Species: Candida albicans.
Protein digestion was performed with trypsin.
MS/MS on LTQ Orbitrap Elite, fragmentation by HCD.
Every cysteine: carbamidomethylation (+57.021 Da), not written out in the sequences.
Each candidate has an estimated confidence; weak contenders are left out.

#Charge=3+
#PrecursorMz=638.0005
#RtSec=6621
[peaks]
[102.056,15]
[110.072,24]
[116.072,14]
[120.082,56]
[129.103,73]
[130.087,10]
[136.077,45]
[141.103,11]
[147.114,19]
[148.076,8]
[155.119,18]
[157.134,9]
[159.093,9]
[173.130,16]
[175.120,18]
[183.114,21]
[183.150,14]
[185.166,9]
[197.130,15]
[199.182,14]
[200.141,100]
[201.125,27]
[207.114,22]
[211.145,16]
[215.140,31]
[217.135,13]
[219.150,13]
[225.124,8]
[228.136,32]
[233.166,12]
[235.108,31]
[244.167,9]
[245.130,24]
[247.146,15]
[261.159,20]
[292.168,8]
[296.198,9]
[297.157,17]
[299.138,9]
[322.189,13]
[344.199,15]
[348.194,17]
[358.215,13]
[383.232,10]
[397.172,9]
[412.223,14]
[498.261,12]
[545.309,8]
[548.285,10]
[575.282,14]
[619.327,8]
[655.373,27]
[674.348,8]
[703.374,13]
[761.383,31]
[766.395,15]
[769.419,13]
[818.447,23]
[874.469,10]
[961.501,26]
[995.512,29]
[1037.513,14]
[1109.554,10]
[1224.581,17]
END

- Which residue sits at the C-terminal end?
  R, that is, arginine.

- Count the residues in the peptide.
  Its length is 16 residues.

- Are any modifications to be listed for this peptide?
  None to report.

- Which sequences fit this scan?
  NISFLIDNPENPHVFR, 99%

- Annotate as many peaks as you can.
    102.056 immonium E
  110.072 immonium H
  120.082 immonium F
  175.120 y1
  200.141 a2
  228.136 b2
  297.157 b3-H2O
  322.189 y2
  348.194 internal ISF
  498.261 y8(2+)
  655.373 y5
  769.419 y6
  995.512 y8
  1109.554 y9
  1224.581 y10
Probable second peptide in the scan: LSISISEAEVAR (2+, m/z 637.86): b2 201.125, y5 545.309, y6 674.348, y7 761.383, y8 874.469, y9 961.501